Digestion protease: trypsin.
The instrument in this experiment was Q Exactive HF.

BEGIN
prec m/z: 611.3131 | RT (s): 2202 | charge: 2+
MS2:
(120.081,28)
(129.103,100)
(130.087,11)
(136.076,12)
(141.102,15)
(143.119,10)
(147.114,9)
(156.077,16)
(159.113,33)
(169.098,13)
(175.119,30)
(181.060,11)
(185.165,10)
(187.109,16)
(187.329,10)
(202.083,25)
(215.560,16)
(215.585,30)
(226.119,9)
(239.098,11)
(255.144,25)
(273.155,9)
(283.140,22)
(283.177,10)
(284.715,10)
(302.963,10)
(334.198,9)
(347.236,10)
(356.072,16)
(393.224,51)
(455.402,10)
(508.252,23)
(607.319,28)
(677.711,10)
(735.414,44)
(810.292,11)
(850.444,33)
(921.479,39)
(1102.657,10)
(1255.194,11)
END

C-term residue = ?
Arginine, written R.

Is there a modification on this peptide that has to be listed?
No, there is none to report.

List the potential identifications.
{"GGSVADKVDFAR": "99%"}

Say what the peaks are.
120.081 [immonium F] | 159.113 [SV-CO internal] | 169.098 [SV-H2O internal] | 175.119 [y1] | 187.109 [SV internal] | 202.083 [b3] | 283.140 [b4-H2O] | 393.224 [y3] | 508.252 [y4] | 607.319 [y5] | 735.414 [y6] | 850.444 [y7] | 921.479 [y8]

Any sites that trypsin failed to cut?
The count is 1, after K7.